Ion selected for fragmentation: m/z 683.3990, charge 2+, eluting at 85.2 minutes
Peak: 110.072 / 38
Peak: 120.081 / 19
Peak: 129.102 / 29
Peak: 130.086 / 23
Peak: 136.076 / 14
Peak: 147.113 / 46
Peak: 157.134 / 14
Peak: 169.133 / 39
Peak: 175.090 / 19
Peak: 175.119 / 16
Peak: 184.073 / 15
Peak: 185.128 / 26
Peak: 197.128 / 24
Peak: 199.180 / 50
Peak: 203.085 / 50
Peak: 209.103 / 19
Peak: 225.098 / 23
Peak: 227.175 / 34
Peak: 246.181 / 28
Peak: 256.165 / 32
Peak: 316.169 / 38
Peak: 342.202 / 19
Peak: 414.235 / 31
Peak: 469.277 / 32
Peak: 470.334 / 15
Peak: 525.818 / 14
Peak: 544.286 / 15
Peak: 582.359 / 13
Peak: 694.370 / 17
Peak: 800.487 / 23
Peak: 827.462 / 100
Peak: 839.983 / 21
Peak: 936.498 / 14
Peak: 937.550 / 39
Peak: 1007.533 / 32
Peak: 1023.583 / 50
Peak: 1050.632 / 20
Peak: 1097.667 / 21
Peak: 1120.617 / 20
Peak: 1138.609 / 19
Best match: AMILHQIEALVK - 99%
Modifications: none; Chemical formula: C62H108N16O16S; Explained intensity: 56%; From protein: mannose-1-phosphate guanylyltransferase (A0A0F7SRK3); Protein's organism: Phaffia rhodozyma; Stretches of unproven order: A1-M2, I7-E8
Ion assignments: int(IL-CO) at 199.180, b2 at 203.085, y1 at 147.113, y8 at 937.550, imm. H at 110.072, b3 at 316.169, int(IL) at 227.175, b9 at 1007.533, y8^2 at 469.277, y1-H2O at 129.102, y2 at 246.181, int(AL) at 185.128, y1-NH3 at 130.086, y7 at 800.487, y9 at 1050.632, b10 at 1120.617, a2 at 175.090, b6 at 694.370, y9^2 at 525.818, b8 at 936.498, int(AL-CO) at 157.134, y10^2 at 582.359

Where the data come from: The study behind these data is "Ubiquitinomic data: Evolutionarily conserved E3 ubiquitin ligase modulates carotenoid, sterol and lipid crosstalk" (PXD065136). The sample material stems from Phaffia rhodozyma. Proteins were subjected to digestion with trypsin. The measurements used Q Exactive HF-X as the mass spectrometer and HCD for fragmentation.